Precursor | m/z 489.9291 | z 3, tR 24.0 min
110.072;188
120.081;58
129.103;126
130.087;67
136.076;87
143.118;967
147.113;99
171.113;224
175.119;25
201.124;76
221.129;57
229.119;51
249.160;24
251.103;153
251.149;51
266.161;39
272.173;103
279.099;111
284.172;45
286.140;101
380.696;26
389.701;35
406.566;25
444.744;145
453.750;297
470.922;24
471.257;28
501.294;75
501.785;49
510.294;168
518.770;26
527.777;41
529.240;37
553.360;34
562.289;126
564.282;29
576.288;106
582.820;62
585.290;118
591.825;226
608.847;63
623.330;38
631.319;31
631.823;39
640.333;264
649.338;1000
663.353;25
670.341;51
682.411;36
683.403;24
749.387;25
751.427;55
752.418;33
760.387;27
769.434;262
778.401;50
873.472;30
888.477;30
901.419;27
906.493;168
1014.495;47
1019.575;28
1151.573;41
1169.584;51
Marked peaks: 110.072 [imm. H]; 136.076 [imm. Y]; 143.118 [a(2)]; 171.113 [b(2)]; 201.124 [internal LD-CO]; 229.119 [internal LD]; 251.103 [internal DY-CO]; 251.149 [y(2)-H2O]; 279.099 [internal DY]; 286.140 [b(3)]; 444.744 [y(7)-H2O^2]; 453.750 [y(7)^2]; 470.922 [y(11)^3]; 471.257 [y(11)^3+i]; 501.785 [y(8)-NH3^2]; 510.294 [y(8)^2]; 529.240 [internal DYLH]; 553.360 [y(4)]; 562.289 [b(5)]; 582.820 [y(9)-H2O^2]; 591.825 [y(9)^2]; 640.333 [y(10)-H2O^2]; 649.338 [y(10)^2]; 751.427 [y(6)-H2O]; 769.434 [y(6)]; 888.477 [y(7)-H2O]; 906.493 [y(7)]; 1019.575 [y(8)]
Potential peptides: {"GLDYLHSERKIH": "99%"}
PTMs: none
Share of listed intensity explained: 74%
Protein match: Serine/threonine-protein kinase 25 (STK25, O00506)
Residues: 127-138
Taxon: Homo sapiens
Neutral mass: 1466.765 Da
Order not shown by the fragments: S7-E8, R9-H12

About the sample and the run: Sample organism: Homo sapiens. The data were collected using HCD fragmentation.